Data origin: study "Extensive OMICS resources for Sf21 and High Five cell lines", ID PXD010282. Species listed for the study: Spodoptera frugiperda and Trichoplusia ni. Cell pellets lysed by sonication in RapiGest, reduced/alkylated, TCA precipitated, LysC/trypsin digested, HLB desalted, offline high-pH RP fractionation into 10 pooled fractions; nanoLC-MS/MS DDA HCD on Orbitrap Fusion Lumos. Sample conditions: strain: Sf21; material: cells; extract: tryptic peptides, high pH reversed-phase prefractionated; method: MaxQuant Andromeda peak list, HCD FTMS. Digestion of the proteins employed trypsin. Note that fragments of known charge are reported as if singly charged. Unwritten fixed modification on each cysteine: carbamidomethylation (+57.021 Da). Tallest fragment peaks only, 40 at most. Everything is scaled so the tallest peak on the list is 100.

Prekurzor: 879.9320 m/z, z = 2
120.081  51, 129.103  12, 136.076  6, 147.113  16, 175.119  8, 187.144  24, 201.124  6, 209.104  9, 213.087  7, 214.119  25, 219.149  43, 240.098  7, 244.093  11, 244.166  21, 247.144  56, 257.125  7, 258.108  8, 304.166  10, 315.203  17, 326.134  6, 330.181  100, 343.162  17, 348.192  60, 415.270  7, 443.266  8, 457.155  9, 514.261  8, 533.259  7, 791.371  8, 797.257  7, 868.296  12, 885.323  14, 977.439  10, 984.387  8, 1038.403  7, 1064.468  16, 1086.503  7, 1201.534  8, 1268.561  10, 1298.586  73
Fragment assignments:
147.11,y1 +K
244.17,y2 +P
315.20,y3 +A
1086.50,y10
1201.53,y11 +D
1298.59,y12 +P
247.14,b2 +FV
348.19,b3 +T
129.10,y1-H2O
330.18,b3-H2O
443.27,b4-H2O
219.15,a2
201.12,internal-VT
213.09,internal-PD
244.09,internal-EN
457.16,internal-PDED
120.08,imm(F)
Candidate peptides:
* FVTIPDEDENNAVAPK	0.99
Formula: C77H119N19O28
Theoretical neutral mass: 1757.8472 Da
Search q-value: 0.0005
Precursor neutral mass: 1757.849 Da
Specificity: one end was not made by the enzyme